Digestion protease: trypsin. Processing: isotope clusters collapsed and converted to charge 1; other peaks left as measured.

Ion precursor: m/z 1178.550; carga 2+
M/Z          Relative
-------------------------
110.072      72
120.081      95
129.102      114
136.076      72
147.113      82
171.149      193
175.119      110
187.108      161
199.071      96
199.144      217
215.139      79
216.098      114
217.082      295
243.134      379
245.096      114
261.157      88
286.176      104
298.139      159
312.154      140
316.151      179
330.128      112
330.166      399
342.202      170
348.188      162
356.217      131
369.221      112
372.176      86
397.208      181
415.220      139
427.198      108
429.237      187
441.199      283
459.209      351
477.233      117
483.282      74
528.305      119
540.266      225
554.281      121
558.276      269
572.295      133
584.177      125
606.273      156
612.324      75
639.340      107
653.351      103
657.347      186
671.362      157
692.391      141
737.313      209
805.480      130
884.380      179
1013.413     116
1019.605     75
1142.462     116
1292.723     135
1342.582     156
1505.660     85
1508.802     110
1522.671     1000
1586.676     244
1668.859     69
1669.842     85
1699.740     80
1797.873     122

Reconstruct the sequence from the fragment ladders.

From precursor m/z 1178.550 and charge 2+, the neutral mass comes to 2355.085 Da.

Beginning at water plus a proton (19.018), read the y ions from the C-terminus:
y1 147.113: +128.095 = K
y2 261.157: +114.044 = N
y3 348.188: +87.031 = S
y4 477.233: +129.045 = E
y5 606.273: +129.040 = E
y6 737.313: +131.040 = M
y7 884.380: +147.067 = F
y8 1013.413: +129.033 = E
y9 1142.462: +129.049 = E
y11 1342.582: +200.120 = maybe L/I + S, or T + V; order not shown
y13 1586.676: +244.094 = maybe M(+15.99) + P; order not shown
y14 1699.740: +113.064 = L/I
From the final y ion to the full peptide (MH+): 656.35 = a gap, left open

Start at 1.007 (a proton) and follow the b series from the N-terminus:
b2 199.144: +198.137 = maybe V + V
b3 286.176: +87.032 = S
b4 415.220: +129.044 = E
b5 528.305: +113.085 = L/I
b6 657.347: +129.042 = E

Result: <gap 198.137>SELEL<gap 244.094><gap 200.120>EEFMEESNK, incomplete where a mass is shown. L stands for leucine or isoleucine, which have the same mass.

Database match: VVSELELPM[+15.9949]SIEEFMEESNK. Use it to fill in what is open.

The gap of 198.137 is VV, calculated 198.137.
The gap of 244.094 is PM[+15.9949], calculated 244.088.
The gap of 200.120 is SI, calculated 200.116.
Its calculated mass is 2355.086 Da, and the precursor gives 2355.085.

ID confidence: almost certain, 99%
Peak assignments:
m/z 147.113: y1 +K
m/z 261.157: y2 +N
m/z 348.188: y3 +S
m/z 477.233: y4 +E
m/z 606.273: y5 +E
m/z 737.313: y6 +M
m/z 884.380: y7 +F
m/z 1013.413: y8 +E
m/z 1142.462: y9 +E
m/z 1342.582: y11 +SI
m/z 1586.676: y13 +PM[+15.9949]
m/z 1699.740: y14 +L
m/z 199.144: b2 +VV
m/z 286.176: b3 +S
m/z 415.220: b4 +E
m/z 528.305: b5 +L
m/z 657.347: b6 +E
m/z 129.102: y1-H2O
m/z 1522.671: y13-CH4SO
m/z 397.208: b4-H2O
m/z 639.340: b6-H2O
m/z 171.149: a2
m/z 298.139: int VSE-H2O
m/z 312.154: int SEL-H2O
m/z 316.151: int VSE
m/z 330.166: int SEL
m/z 356.217: int LEL
m/z 372.176: int ELE
m/z 429.237: int VSEL
m/z 459.209: int SELE
m/z 120.081: imm. F